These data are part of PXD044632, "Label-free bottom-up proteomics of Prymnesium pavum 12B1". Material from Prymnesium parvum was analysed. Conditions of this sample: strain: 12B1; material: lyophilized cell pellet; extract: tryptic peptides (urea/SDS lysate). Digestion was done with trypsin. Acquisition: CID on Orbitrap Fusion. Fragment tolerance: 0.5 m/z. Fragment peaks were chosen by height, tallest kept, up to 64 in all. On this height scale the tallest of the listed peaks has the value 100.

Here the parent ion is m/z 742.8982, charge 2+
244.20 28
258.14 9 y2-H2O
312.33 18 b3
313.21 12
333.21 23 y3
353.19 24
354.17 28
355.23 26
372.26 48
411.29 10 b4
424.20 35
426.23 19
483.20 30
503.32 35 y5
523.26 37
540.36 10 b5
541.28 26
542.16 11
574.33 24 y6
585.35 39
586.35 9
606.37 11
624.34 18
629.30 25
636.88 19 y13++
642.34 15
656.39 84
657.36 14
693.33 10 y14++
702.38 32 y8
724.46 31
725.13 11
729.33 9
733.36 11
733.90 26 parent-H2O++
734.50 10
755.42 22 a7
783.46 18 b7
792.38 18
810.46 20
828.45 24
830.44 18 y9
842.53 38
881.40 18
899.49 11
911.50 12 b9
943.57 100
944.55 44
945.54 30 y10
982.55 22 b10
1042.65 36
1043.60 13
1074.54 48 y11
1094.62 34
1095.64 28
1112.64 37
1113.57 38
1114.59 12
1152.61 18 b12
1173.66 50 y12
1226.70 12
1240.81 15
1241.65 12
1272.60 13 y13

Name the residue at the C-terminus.
K, lysine.

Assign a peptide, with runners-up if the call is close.
VLVVEDQGAAGLGEK, probability 99%

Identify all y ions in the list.
y3, y5, y6, y8, y9, y10, y11, y12, y13 and y14.

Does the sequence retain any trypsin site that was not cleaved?
Count: 0.

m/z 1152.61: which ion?
The annotation at m/z 1152.61 is b12, which stands for the first 12 residues (VLVVEDQGAAGL), charge 1+.